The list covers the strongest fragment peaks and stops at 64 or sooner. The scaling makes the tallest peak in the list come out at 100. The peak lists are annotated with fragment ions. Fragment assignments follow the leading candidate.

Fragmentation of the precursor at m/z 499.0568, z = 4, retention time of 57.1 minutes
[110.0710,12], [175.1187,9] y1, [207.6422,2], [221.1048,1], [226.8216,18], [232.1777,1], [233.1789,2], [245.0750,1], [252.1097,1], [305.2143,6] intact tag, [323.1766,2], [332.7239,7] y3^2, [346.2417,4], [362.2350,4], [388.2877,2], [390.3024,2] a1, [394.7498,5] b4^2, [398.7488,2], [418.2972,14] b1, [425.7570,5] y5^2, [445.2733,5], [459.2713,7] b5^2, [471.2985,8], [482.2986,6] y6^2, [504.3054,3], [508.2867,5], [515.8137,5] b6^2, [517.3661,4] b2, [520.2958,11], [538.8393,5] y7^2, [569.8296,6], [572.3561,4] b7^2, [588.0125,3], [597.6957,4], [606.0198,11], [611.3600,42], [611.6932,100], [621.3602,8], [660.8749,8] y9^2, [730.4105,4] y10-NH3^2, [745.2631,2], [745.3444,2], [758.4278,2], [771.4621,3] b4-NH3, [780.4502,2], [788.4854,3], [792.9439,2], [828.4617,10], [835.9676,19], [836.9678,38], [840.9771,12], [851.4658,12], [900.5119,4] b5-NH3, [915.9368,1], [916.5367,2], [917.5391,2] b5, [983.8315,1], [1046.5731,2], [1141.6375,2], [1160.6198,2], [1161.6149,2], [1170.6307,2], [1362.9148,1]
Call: (tmtpro)-IVRDELLGEGK(tmtpro)R
Posterior probability: 99%
Also possible: -
Mods: a TMTpro tag on the N-terminus and a TMTpro tag on K11
Molecular formula: C75[13C]14H155N21[15N]4O25
Calculated monoisotopic mass: 1992.1977 Da
Precursor error: +0.2 ppm
Intensity explained: 21%
Bonds covered: 9 of 11
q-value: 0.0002
Residues the ladder does not order: G8-E9, G10-K11

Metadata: Digestion of the proteins employed trypsin. Mass spectrometer used: Orbitrap Fusion Lumos.